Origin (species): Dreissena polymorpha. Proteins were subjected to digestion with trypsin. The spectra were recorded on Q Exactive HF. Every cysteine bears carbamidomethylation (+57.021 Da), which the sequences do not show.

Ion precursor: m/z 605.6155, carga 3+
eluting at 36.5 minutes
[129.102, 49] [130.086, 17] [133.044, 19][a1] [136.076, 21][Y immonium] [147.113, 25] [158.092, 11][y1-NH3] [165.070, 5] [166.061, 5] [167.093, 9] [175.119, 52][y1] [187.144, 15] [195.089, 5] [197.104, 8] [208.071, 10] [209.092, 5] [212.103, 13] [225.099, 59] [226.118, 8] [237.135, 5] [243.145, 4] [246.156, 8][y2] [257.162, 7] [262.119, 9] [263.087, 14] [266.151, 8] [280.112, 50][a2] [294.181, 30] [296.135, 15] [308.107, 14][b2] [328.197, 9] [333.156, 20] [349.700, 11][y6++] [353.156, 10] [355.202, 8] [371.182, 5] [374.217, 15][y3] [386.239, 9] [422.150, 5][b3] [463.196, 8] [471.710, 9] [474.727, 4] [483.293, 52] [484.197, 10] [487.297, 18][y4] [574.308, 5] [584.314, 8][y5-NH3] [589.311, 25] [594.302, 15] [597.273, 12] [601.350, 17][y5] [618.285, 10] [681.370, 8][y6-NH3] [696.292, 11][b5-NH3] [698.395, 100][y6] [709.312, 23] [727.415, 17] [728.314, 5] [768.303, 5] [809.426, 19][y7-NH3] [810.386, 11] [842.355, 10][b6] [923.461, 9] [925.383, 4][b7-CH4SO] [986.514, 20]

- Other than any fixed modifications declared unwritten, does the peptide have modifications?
  Yep: oxidation on M7.

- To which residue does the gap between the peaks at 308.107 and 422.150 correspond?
  That is a gap of 114.043, so it matches asparagine (N) (residue mass 114.043).

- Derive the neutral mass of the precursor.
  1813.825 Da. Working: subtract the proton mass 1.00728 from the m/z, then multiply by 3.

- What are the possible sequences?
  CFNKYEM[Oxidation]QPNLQAR, probability 99%
Probably mixed in: SHAGMPFPPAAK, 2+, precursor 605.81. Ions: y1 147.113, b2 225.099, b3 296.135, b4 353.156, y4 386.239, y5 483.293, b5 484.197, y7 727.415, y10 986.514